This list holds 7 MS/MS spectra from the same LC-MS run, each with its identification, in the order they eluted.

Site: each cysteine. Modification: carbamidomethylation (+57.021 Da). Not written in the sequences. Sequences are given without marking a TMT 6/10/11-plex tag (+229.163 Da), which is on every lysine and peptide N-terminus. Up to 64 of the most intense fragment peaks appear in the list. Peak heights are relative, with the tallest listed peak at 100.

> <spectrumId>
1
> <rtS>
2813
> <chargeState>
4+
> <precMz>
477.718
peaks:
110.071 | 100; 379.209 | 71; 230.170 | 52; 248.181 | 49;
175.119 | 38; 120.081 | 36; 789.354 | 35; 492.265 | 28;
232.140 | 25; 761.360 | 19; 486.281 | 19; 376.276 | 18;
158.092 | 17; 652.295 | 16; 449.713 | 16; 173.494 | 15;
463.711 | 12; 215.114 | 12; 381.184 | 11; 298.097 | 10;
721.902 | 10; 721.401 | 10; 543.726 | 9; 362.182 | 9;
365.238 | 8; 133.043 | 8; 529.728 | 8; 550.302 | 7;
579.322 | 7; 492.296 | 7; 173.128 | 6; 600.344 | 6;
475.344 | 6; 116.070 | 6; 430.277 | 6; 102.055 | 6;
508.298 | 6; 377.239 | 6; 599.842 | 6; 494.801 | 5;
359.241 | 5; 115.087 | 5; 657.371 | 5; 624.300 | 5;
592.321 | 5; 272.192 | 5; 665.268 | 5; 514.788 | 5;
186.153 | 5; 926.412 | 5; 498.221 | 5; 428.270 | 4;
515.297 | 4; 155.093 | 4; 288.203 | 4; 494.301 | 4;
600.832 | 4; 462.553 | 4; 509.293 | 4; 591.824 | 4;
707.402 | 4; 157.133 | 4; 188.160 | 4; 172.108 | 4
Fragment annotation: 175.119: y1 +R | 232.140: y2 +G | 379.209: y3 +F | 492.296: y4 +L | 579.322: y5 +S | 377.239: b1 +F | 492.265: b2 +D | 652.295: b3 +C | 789.354: b4 +H | 926.412: b5 +H | 463.711: b5++ | 543.726: b6++ +C | 665.268: b8++ +EN | 158.092: y1-NH3 | 215.114: y2-NH3 | 362.182: y3-NH3 | 624.300: a3 | 761.360: a4 | 298.097: int CH | 102.055: imm E | 110.071: imm H | 120.081: imm F | 133.043: imm C(cam) | 230.170: tag ion
Best hit: FDCHHCENSLFGR
Assignment confidence: 0.99
Calculated monoisotopic mass: 1906.8406 Da

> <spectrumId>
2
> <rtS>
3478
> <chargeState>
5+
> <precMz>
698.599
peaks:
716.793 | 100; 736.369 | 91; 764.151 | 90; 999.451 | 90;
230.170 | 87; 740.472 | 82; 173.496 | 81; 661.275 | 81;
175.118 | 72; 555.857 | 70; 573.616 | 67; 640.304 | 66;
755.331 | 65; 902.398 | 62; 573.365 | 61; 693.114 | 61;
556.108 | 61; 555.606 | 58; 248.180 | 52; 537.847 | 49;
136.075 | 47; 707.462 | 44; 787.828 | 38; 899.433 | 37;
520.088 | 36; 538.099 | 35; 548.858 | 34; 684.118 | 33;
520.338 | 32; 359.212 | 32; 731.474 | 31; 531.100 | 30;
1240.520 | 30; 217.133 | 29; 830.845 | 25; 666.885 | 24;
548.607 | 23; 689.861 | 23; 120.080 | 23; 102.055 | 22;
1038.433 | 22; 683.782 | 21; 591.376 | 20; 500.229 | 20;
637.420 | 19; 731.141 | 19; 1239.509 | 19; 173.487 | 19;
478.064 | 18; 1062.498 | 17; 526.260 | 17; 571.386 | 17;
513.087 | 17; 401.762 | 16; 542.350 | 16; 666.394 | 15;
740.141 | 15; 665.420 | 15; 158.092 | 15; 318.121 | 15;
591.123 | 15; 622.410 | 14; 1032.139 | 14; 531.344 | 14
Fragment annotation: 175.118: y1 +R | 526.260: y4 +STY | 640.304: y5 +N | 755.331: y6 +D | 902.398: y7 +F | 999.451: y8 +P | 500.229: y8++ | 401.762: b3++ +KQS | 693.114: b11+++ | 716.793: b12+++ +A | 740.472: b13+++ +A | 764.151: b14+++ +A | 787.828: b15+++ +A | 830.845: b16+++ +E | 158.092: y1-NH3 | 102.055: imm E | 120.080: imm F | 136.075: imm Y | 230.170: tag ion
Best hit: KQSPPKKPTPAAAAAEPFDNSTYR
Assignment confidence: 0.98
Calculated monoisotopic mass: 3487.9599 Da

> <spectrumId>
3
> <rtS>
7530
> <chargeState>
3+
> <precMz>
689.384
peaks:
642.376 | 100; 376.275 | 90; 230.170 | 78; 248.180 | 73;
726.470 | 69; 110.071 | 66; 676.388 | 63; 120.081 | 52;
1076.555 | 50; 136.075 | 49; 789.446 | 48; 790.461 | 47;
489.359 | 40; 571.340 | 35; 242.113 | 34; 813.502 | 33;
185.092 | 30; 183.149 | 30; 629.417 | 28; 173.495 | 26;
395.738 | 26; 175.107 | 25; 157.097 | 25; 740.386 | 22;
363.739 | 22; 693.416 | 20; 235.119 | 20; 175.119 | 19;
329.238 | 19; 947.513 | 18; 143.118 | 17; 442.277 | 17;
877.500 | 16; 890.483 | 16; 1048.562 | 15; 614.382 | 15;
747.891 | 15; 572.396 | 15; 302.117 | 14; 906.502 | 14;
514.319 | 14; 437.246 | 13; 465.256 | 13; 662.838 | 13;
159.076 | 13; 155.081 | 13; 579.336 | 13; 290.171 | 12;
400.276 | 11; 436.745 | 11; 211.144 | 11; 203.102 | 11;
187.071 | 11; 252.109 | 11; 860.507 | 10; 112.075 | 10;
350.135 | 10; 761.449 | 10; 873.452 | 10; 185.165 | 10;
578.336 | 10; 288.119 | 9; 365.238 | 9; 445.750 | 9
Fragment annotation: 376.275: y1 +K | 489.359: y2 +I | 693.416: y4 +GM(ox) | 790.461: y5 +P | 395.738: y5++ | 877.500: y6 +S | 329.238: b1 +V | 400.276: b2 +A | 514.319: b3 +N | 571.340: b4 +G | 642.376: b5 +A | 789.446: b6 +F | 947.513: b8 +TG | 1076.555: b9 +E | 572.396: y3-CH4SO | 629.417: y4-CH4SO | 676.388: y4-NH3 | 726.470: y5-CH4SO | 363.739: y5-CH4SO++ | 813.502: y6-CH4SO | 614.382: a5 | 761.449: a6 | 1048.562: a9 | 155.081: int PG | 157.097: int SP-CO | 159.076: int TG | 185.092: int SP | 187.071: int GE | 242.113: int SPG | 288.119: int TGE | 302.117: int PGM(ox) | 120.081: imm F | 230.170: tag ion
Best hit: VANGAFTGEISPGM(ox)IK
Assignment confidence: 0.99
Calculated monoisotopic mass: 2065.1284 Da

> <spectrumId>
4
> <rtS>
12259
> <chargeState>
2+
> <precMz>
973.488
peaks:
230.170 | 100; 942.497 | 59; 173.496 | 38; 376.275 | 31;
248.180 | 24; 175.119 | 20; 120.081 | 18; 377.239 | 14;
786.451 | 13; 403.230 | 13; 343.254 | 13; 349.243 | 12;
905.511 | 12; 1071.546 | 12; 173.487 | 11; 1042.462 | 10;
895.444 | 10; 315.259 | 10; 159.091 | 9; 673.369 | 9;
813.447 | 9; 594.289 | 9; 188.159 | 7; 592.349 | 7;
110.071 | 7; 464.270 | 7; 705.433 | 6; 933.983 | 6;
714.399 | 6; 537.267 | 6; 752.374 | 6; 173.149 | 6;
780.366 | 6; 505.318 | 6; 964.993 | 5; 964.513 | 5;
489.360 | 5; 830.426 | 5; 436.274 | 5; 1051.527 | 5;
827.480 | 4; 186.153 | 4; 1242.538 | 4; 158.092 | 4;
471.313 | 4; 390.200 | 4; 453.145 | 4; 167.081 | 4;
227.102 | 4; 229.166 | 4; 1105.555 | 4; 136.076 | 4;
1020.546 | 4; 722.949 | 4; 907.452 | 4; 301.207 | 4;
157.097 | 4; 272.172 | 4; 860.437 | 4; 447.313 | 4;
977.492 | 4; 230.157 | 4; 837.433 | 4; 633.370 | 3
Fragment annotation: 175.119: y1 +R | 895.444: y7 | 377.239: b1 +F | 464.270: b2 +S | 837.433: b5 +PEF | 1051.527: b7 +VD | 158.092: y1-NH3 | 349.243: a1 | 436.274: a2 | 120.081: imm F | 230.170: tag ion
Best hit: FSPEFVDFTAQCLR
Assignment confidence: 0.90
Calculated monoisotopic mass: 1944.9607 Da

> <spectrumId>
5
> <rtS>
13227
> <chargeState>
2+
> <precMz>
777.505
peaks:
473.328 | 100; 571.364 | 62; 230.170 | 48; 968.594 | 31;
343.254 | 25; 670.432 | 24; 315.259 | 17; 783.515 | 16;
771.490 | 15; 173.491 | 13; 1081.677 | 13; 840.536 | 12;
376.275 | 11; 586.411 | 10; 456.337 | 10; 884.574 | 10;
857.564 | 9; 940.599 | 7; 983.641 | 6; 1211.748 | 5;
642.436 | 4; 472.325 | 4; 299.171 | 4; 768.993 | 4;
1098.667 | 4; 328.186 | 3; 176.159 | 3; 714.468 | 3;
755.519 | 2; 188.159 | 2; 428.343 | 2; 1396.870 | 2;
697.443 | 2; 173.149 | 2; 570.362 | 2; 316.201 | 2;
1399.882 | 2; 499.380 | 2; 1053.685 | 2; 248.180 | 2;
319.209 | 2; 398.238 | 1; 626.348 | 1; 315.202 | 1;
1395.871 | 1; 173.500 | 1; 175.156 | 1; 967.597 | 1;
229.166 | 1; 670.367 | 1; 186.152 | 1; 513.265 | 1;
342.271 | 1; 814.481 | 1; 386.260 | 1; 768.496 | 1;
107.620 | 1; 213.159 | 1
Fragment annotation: 376.275: y1 +K | 473.328: y2 +P | 586.411: y3 +I | 714.468: y4 +Q | 771.490: y5 +G | 884.574: y6 +L | 983.641: y7 +V | 1098.667: y8 +D | 1211.748: y9 +L | 343.254: b1 +I | 456.337: b2 +L | 571.364: b3 +D | 670.432: b4 +V | 783.515: b5 +L | 840.536: b6 +G | 968.594: b7 +Q | 1081.677: b8 +I | 697.443: y4-NH3 | 315.259: a1 | 428.343: a2 | 642.436: a4 | 755.519: a5 | 940.599: a7 | 1053.685: a8 | 768.496: precursor-H2O++ | 768.993: precursor-NH3++ | 213.159: int VL | 299.171: int LGQ | 328.186: int LDV | 398.238: int VLGQ | 230.170: tag ion
Best hit: ILDVLGQIPK
Assignment confidence: 0.99
Calculated monoisotopic mass: 1552.9958 Da

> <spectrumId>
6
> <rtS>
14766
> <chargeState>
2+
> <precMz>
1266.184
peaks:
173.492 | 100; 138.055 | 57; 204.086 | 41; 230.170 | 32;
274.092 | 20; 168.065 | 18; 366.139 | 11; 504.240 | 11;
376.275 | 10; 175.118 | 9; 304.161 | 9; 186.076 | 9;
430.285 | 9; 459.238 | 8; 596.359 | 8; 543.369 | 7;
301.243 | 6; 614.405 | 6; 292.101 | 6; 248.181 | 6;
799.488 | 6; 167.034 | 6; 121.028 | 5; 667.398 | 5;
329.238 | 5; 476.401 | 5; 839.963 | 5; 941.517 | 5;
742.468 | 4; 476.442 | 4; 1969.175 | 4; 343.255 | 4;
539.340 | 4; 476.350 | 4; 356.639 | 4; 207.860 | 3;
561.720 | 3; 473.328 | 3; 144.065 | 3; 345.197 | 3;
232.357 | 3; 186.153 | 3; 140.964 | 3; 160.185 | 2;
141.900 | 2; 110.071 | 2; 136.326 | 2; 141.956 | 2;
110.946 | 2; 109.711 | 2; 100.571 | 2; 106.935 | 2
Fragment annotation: 376.275: y1 +K | 539.340: y2 +Y | 596.359: y3 +G | 667.398: y4 +A | 329.238: b1 +V | 430.285: b2 +T | 543.369: b3 +I | 614.405: b4 +A | 742.468: b5 +Q | 799.488: b6 +G | 301.243: a1 | 230.170: tag ion
Best hit: VTIAQGYDALSSMANIAGYK
Assignment confidence: 0.90
Calculated monoisotopic mass: 2530.3507 Da

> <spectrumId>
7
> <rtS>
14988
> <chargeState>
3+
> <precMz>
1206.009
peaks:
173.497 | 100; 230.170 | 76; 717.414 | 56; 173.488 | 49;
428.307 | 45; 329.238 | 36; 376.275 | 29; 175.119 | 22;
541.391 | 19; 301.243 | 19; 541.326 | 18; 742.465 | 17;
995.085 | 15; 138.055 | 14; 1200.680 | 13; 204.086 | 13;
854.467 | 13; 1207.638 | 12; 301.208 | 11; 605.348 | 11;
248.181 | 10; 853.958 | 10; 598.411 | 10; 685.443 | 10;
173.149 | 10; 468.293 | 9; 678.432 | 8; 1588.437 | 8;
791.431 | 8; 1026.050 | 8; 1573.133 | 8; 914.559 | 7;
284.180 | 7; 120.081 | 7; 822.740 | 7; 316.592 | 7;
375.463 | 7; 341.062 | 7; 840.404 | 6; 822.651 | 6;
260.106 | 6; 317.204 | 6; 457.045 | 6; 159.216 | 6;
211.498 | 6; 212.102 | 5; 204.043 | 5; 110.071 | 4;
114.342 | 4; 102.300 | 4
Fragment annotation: 175.119: y1 +R | 468.293: y4 +PPV | 678.432: y6 +PI | 717.414: y14++ | 853.958: y17++ +ASD | 329.238: b1 +V | 428.307: b2 +V | 541.391: b3 +L | 598.411: b4 +G | 685.443: b5 +S | 742.465: b6 +G | 914.559: y8-NH3 | 301.243: a1 | 230.170: tag ion | 854.467: y17++ M+1
Best hit: VVLGSGPLESSVLVTIEASDSGTGSIPRPIPPVR
Assignment confidence: 0.90
Calculated monoisotopic mass: 3615.0086 Da

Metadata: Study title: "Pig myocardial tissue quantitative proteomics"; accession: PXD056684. Taxonomy: Sus scrofa domesticus. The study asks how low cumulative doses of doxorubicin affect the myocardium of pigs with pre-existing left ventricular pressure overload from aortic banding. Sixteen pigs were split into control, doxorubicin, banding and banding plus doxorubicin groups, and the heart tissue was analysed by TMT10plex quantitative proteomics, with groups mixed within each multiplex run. Recorded for this sample: strain: Large White; material: myocardial tissue. Digestion: trypsin. Recorded with HCD fragmentation (instrument: Orbitrap Fusion).